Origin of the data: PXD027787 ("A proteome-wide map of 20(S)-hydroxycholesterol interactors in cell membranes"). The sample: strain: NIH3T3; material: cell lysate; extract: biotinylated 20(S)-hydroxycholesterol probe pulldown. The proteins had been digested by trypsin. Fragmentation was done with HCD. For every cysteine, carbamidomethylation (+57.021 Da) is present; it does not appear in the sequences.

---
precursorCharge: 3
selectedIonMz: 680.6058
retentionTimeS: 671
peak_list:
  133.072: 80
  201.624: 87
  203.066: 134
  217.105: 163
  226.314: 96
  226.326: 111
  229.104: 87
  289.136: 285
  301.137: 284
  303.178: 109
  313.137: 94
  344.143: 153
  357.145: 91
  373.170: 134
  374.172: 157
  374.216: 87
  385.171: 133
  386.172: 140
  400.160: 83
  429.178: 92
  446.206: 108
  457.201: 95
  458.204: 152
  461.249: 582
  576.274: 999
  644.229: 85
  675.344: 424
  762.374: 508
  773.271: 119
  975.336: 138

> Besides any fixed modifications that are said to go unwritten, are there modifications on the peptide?
None.

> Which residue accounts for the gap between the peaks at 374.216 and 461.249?
With a residue mass of 87.032, serine (S) matches the gap of 87.033.

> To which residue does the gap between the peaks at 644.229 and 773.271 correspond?
That is a gap of 129.042, so it matches glutamate (E) (residue mass 129.043).

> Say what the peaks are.
y3 303.178 | y4 374.216 | y5 461.249 | y6 576.274 | y7 675.344 | y8 762.374 | b3 400.160 | b5 644.229 | b6 773.271 | b8 975.336 | internal SD 203.066 | internal VDSA 373.170

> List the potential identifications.
FDHEDESDSDTSVDSAAGR (confidence 0.99)

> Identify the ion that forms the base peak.
m/z: 576.274 | Ion: y6 | Description: the last 6 residues (DSAAGR), charge 1+